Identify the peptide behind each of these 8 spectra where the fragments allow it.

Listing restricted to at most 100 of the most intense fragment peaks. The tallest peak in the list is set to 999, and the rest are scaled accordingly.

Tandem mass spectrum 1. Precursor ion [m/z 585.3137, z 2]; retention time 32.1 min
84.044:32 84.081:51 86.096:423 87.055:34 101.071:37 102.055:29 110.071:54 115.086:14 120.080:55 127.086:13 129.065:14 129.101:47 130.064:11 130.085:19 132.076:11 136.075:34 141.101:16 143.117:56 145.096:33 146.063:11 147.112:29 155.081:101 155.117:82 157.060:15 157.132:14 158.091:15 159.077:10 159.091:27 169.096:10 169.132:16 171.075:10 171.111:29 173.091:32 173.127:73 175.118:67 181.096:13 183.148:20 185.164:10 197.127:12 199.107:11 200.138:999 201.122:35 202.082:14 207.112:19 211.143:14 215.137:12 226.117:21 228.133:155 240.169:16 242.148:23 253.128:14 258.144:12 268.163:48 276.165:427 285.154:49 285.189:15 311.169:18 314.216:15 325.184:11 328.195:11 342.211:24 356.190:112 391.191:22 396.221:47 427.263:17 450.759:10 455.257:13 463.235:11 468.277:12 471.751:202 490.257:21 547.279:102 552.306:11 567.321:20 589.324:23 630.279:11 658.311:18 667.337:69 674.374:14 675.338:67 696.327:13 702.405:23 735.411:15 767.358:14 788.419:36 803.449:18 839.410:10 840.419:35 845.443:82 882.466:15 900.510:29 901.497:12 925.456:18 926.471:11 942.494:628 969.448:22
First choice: (cam)-GIPGLQGVDTR (60%)
Peak assignments:
y1: 175.12
y2: 276.17
y3: 391.19
y4: 490.26
y5: 547.28
y6: 675.34
y7: 788.42
y8: 845.44
y9: 942.49
y9++: 471.75
b2: 228.13
b3: 325.18
y1-NH3: 158.09
y6-NH3: 658.31
y9-NH3++: 463.24
a1: 87.06
a2: 200.14
PG-CO internal: 127.09
GL-CO internal: 143.12
PG internal: 155.08
GL internal: 171.11
IP-CO internal: 183.15
IP internal: 211.14
LQ internal: 242.15
IPG internal: 268.16
QGV internal: 285.15
GLQG internal: 356.19
PGLQ internal: 396.22
PGLQGV internal: 552.31
Imm-Q-NH3: 84.04
Imm-L/I: 86.10
Imm-Q: 101.07

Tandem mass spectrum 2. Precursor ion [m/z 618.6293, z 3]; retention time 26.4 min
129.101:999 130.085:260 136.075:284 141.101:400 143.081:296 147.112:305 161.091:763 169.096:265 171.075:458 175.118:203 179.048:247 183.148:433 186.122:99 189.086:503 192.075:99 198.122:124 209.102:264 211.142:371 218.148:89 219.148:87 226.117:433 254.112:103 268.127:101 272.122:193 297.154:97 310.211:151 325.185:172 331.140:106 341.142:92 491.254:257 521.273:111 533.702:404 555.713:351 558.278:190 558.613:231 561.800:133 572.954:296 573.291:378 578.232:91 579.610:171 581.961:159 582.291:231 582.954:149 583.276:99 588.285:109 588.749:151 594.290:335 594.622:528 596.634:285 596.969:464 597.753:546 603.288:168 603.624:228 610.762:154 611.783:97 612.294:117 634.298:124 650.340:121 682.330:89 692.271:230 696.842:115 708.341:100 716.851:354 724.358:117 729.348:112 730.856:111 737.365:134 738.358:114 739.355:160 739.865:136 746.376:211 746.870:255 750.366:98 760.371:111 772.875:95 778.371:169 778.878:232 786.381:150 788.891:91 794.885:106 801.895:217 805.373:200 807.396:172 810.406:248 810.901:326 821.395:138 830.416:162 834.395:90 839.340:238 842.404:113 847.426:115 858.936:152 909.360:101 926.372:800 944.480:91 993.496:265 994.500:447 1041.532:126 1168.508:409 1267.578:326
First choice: TSTSPIVK(glut)SFNRNEC(cam) (90%)
Mods: glutarylation on K8 and carbamidomethylation on C15
Matched intensity: 22%
Order taken from the database: T1-S2, T3-S4, P5-I6, R12-E14
Peak assignments:
y1: 179.05
y4: 578.23
y5: 692.27
y6: 839.34
y7: 926.37
y8: 1168.51
y9: 1267.58
y11++: 739.36
b2: 189.09
b2-H2O: 171.08
b3-H2O: 272.12
b10-NH3++: 573.29
a2: 161.09
PIV internal: 310.21

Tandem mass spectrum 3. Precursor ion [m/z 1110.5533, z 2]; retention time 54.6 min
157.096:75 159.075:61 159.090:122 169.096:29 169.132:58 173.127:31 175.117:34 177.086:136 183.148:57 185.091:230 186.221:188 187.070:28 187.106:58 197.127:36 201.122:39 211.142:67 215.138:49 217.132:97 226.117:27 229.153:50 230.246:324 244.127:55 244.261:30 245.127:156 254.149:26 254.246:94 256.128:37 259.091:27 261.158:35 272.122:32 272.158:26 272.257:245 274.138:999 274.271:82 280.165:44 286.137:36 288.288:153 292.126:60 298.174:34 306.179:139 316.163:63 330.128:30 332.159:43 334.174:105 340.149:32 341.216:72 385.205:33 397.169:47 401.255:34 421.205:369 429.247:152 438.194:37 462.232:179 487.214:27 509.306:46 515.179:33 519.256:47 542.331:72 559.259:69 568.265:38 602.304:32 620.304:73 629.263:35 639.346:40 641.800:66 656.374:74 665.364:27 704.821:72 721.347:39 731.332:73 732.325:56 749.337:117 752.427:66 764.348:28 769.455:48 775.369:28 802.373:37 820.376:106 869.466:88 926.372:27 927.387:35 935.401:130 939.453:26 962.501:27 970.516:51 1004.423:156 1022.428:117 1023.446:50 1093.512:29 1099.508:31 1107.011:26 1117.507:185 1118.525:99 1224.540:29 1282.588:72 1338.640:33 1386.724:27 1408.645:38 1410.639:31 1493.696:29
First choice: (cam)-IYQGTEADSIFSGFLIFPSA (75%)
Peak assignments:
y2: 177.09
y3: 274.14
y4: 421.21
b2: 334.17
b3: 462.23
b4: 519.26
b5: 620.30
b6: 749.34
b7: 820.38
b8: 935.40
b9: 1022.43
b11: 1282.59
y2-H2O: 159.08
y3-H2O: 256.13
b2-H2O: 316.16
b6-H2O: 731.33
b6-NH3: 732.33
b7-H2O: 802.37
b9-H2O: 1004.42
b10-H2O: 1117.51
b13-H2O: 1408.65
a2: 306.18
a6: 721.35
PS-CO internal: 157.10
SI-CO internal: 173.13
PS internal: 185.09
AD internal: 187.07
SI internal: 201.12
FP-CO internal: 217.13
FP internal: 245.13
IF internal: 261.16
YQ internal: 292.13
FPS internal: 332.16

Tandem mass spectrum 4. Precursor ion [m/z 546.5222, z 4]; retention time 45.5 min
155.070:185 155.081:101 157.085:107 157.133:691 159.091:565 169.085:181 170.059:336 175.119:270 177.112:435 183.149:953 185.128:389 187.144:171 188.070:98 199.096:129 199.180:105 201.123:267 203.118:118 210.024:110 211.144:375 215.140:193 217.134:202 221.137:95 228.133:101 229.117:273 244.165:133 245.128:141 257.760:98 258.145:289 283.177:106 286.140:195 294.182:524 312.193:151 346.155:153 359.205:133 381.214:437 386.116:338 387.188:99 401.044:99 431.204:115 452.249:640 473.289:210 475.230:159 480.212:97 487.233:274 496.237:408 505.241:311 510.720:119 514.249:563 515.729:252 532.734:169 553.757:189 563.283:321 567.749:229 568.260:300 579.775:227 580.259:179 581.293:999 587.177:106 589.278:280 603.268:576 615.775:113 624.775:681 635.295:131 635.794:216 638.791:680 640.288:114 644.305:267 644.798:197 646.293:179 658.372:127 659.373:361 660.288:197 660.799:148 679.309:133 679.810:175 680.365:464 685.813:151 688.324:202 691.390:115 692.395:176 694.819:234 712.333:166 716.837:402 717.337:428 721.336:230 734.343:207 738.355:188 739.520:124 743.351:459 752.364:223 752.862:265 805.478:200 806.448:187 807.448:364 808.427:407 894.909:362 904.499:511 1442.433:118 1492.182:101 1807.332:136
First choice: LAPITSDPTEAAAVGAVEASFK, carrying a potassium ion in place of a proton (+37.956 Da) at an undetermined site (90%)
Peak assignments:
y2: 294.18
y3: 381.21
y4: 452.25
y5: 581.29
y6: 680.37
y8: 808.43
y13++: 644.31
y14++: 694.82
y15++: 743.35
y18++: 894.91
b2: 185.13
y5-H2O: 563.28
y13-H2O++: 635.30
y13-NH3++: 635.79
y14-H2O++: 685.81
y15-H2O++: 734.34
a2: 157.13
AVG internal: 228.13
PIT internal: 312.19
VEAS internal: 387.19
PITSD internal: 514.25

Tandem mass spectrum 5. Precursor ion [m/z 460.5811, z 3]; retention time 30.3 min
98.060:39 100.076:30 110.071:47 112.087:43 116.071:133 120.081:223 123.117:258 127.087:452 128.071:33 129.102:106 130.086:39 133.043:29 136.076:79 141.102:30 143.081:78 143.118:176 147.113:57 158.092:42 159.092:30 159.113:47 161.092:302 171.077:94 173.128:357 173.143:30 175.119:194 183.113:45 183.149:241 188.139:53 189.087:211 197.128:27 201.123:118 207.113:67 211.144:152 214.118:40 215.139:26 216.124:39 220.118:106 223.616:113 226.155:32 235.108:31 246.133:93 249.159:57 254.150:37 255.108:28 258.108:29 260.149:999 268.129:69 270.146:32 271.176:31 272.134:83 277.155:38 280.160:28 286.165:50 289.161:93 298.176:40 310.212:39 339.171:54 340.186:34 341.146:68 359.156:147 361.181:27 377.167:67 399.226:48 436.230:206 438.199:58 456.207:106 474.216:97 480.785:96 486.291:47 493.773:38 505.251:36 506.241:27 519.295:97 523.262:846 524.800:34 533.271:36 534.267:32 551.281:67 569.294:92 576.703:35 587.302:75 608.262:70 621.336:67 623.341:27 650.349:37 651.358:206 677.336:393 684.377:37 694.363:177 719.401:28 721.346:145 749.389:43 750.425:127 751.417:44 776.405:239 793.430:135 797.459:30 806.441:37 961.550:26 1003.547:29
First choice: TSTSPIVK(carb)SFNR (90%)
Mods: carbamylation on K8
Matched intensity: 40%
Order taken from the database: T1-S2, T3-S4
Peak assignments:
y1: 175.12
y2: 289.16
y3: 436.23
y4: 523.26
y5: 694.36
y6: 793.43
b2: 189.09
b4: 377.17
b5: 474.22
b6: 587.30
y1-NH3: 158.09
y2-NH3: 272.13
y4-H2O: 505.25
y5-NH3: 677.34
y5-NH3++: 339.17
y6-NH3: 776.41
y8-NH3++: 493.77
b2-H2O: 171.08
b4-H2O: 359.16
b5-H2O: 456.21
b6-H2O: 569.29
a2: 161.09
SPI internal: 298.18
PIV internal: 310.21
TSPI internal: 399.23
Imm-R-NH3: 112.09
Imm-F: 120.08

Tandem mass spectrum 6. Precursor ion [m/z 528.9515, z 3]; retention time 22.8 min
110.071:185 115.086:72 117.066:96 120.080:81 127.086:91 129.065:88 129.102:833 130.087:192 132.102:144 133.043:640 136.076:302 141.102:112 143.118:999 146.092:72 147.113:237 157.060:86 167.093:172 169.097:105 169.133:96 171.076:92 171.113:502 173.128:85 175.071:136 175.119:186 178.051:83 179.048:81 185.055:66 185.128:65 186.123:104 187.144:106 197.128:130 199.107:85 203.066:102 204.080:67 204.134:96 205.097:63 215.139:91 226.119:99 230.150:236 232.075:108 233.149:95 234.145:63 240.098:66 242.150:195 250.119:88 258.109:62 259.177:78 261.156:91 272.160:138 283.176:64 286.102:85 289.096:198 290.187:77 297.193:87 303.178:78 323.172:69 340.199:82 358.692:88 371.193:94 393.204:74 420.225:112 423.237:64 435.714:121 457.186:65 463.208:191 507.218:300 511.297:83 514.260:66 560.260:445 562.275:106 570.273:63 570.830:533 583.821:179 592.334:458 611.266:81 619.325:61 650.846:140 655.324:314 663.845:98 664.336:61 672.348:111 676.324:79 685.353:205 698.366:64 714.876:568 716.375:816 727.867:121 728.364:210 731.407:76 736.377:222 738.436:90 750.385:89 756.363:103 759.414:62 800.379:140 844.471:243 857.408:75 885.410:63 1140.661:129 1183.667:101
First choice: IGAC(cam)PAK(carb)KPAQC(cam)LK (85%)
Mods: carbamidomethylation on C4, carbamylation on K7 and carbamidomethylation on C12
Matched intensity: 43%
Order taken from the database: P5-A6, A10-Q11, C12-L13
Peak assignments:
y1: 147.11
y3: 420.23
y5: 619.33
y6: 716.38
y6++: 358.69
y7: 844.47
y10: 1183.67
y10++: 592.33
y11++: 672.35
y13++: 736.38
b2: 171.11
b3: 242.15
b6: 570.27
b7++: 371.19
y1-H2O: 129.10
y1-NH3: 130.09
y10-NH3++: 583.82
y11-NH3++: 663.85
y13-NH3++: 727.87
a2: 143.12
GAC(cam) internal: 289.10
KPA internal: 297.19
PAK(carb) internal: 340.20
PAQC(cam) internal: 457.19
Imm-C(cam): 133.04
y13-NH3++ M+1: 728.36

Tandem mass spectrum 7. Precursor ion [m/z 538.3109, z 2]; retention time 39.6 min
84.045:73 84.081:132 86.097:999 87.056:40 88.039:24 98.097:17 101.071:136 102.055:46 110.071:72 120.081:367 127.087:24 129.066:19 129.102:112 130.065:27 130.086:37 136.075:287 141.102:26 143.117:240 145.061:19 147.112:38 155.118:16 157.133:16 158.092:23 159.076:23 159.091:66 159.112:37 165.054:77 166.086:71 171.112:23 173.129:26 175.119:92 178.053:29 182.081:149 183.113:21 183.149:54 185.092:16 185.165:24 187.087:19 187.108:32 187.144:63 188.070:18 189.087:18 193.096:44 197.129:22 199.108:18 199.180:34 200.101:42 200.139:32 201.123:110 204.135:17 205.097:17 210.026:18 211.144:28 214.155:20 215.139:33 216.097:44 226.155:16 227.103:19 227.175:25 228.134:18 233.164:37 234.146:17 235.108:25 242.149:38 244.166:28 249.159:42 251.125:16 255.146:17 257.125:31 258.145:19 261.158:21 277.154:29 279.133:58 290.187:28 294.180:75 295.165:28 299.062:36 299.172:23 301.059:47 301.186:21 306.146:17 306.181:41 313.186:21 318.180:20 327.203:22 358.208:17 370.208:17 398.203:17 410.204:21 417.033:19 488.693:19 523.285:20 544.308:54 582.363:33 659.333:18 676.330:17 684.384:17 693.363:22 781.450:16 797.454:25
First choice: LLQQVAQIY (30%)
Peak assignments:
y1: 182.08
y2: 295.17
b2: 227.18
b5: 582.36
b7: 781.45
y2-H2O: 277.15
a2: 199.18
QVA internal: 299.17
AQI internal: 313.19
LQQ internal: 370.21
Imm-Q-NH3: 84.05
Imm-L/I: 86.10
Imm-Q: 101.07
Imm-Y: 136.08

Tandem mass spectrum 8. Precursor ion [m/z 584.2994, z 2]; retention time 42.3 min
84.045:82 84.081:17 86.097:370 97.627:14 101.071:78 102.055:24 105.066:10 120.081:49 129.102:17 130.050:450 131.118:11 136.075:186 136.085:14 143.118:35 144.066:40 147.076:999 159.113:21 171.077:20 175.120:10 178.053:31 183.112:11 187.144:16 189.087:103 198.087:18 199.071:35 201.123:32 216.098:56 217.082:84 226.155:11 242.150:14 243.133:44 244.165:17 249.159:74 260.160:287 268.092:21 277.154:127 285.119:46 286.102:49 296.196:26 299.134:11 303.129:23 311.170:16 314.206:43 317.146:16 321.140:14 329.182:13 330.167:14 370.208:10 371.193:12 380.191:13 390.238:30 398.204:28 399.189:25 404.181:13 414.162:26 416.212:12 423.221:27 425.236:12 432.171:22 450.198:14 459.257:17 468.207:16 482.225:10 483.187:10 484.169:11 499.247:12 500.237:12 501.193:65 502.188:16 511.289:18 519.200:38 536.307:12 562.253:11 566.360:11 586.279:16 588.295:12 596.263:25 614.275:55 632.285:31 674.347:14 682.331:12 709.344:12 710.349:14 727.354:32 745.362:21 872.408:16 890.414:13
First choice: DTSQSILYLQ (99%)
Mods: none
Matched intensity: 82%
Order taken from the database: D1-T2, S3-Q4
Peak assignments:
y1: 147.08
y2: 260.16
y3: 423.22
y4: 536.31
b2: 217.08
b4: 432.17
b5: 519.20
b6: 632.29
b7: 745.36
y1-NH3: 130.05
y2-H2O: 242.15
y2-NH3: 243.13
b2-H2O: 199.07
b3-H2O: 286.10
b4-H2O: 414.16
b5-H2O: 501.19
b6-H2O: 614.28
b7-H2O: 727.35
b8-H2O: 890.41
a2: 189.09
SI-H2O internal: 183.11
SQ-H2O internal: 198.09
SI internal: 201.12
SQ internal: 216.10
LY-CO internal: 249.16
LY internal: 277.15
SQS-H2O internal: 285.12
SIL-H2O internal: 296.20
TSQ-H2O internal: 299.13
SQS internal: 303.13
QSI-H2O internal: 311.17
SIL internal: 314.21
TSQ internal: 317.15
QSI internal: 329.18
ILY internal: 390.24
SQSI internal: 416.21
Imm-Q-NH3: 84.05
Imm-L/I: 86.10
Imm-Q: 101.07
Imm-Y: 136.08

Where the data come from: Proteins were digested with trypsin. Fragment spectra were generated by HCD and measured on Q Exactive.